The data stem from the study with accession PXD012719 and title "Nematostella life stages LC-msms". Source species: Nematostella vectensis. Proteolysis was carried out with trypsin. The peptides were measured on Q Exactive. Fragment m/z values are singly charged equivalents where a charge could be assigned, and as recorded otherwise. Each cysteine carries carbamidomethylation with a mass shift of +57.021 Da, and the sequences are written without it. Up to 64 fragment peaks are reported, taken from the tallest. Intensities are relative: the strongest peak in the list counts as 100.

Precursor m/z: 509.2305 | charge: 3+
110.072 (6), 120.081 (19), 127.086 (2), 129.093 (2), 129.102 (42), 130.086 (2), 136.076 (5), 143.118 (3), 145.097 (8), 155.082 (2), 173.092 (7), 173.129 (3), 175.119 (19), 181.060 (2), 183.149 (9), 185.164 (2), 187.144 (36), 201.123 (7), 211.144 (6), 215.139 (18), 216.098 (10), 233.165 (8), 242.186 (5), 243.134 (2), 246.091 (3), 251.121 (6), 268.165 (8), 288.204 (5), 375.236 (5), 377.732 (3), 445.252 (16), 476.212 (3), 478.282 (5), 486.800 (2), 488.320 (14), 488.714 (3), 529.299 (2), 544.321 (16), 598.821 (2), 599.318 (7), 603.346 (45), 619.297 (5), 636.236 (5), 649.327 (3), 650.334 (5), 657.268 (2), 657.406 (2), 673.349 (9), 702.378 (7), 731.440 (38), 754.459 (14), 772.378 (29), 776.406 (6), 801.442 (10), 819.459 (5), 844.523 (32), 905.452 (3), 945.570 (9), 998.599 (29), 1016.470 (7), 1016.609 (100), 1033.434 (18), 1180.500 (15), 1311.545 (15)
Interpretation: TIMFGPDKCGEDR - almost certain
Calculated monoisotopic mass: 1524.6701 Da
Order not fixed by the main ion series: T1-I2, P6-K8, G10-D12
Peak identities:
120.081	immonium F
175.119	y1+
187.144	a2+
215.139	b2+
476.212	y4+
488.714	y8++
636.236	y5+
1033.434	y9+
1180.500	y10+
1311.545	y11+